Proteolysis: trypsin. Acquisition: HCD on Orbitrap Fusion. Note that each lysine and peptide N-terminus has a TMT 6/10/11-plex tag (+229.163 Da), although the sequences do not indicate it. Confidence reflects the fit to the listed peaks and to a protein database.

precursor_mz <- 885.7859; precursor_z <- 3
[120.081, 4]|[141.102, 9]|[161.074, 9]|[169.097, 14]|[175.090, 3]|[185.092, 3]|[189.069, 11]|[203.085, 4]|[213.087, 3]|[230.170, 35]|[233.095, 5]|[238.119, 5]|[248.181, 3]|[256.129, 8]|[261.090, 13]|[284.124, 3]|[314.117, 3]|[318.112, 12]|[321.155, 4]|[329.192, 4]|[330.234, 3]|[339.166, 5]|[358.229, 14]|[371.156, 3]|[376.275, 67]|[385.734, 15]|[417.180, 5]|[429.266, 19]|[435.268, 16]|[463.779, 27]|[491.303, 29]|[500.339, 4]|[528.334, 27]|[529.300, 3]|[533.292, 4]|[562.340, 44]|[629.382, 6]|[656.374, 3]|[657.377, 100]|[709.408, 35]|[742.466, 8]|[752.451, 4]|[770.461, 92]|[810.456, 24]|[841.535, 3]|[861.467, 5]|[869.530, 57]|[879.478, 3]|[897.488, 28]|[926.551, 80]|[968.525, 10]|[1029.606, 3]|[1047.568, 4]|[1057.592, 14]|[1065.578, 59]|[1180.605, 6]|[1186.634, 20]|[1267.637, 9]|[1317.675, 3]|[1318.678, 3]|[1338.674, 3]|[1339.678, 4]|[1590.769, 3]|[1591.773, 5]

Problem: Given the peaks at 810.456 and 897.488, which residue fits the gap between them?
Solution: The interval measures 87.032 and matches serine (S), residue mass 87.032.

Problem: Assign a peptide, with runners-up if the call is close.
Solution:
* QAVEIVGMEMASDPASTFADK [0.99]

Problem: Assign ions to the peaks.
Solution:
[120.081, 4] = immonium F|[141.102, 9] = internal PA-CO|[161.074, 9] = internal GM-CO|[169.097, 14] = internal PA|[175.090, 3] = internal MA-CO|[185.092, 3] = internal DP-CO|[189.069, 11] = internal GM|[203.085, 4] = internal MA|[213.087, 3] = internal DP|[230.170, 35] = tag ion|[233.095, 5] = internal ME-CO|[238.119, 5] = internal PAS-H2O|[248.181, 3] = unassigned|[256.129, 8] = internal PAS|[261.090, 13] = internal ME|[284.124, 3] = internal DPA|[314.117, 3] = unassigned|[318.112, 12] = internal GME|[321.155, 4] = unassigned|[329.192, 4] = unassigned|[330.234, 3] = a1|[339.166, 5] = unassigned|[358.229, 14] = b1|[371.156, 3] = internal ASDP|[376.275, 67] = y1|[385.734, 15] = unassigned|[417.180, 5] = internal VGME|[429.266, 19] = b2|[435.268, 16] = unassigned|[463.779, 27] = unassigned|[491.303, 29] = y2|[500.339, 4] = a3|[528.334, 27] = b3|[529.300, 3] = unassigned|[533.292, 4] = y8++|[562.340, 44] = y3|[629.382, 6] = a4|[656.374, 3] = unassigned|[657.377, 100] = b4|[709.408, 35] = y4|[742.466, 8] = a5|[752.451, 4] = b5-H2O|[770.461, 92] = b5|[810.456, 24] = y5|[841.535, 3] = a6|[861.467, 5] = unassigned|[869.530, 57] = b6|[879.478, 3] = y6-H2O|[897.488, 28] = y6|[926.551, 80] = b7|[968.525, 10] = y7|[1029.606, 3] = unassigned|[1047.568, 4] = y8-H2O|[1057.592, 14] = b8|[1065.578, 59] = y8|[1180.605, 6] = y9|[1186.634, 20] = b9|[1267.637, 9] = y10|[1317.675, 3] = b10|[1318.678, 3] = b10 iso1|[1338.674, 3] = y11|[1339.678, 4] = y11 iso1|[1590.769, 3] = b13|[1591.773, 5] = b13 iso1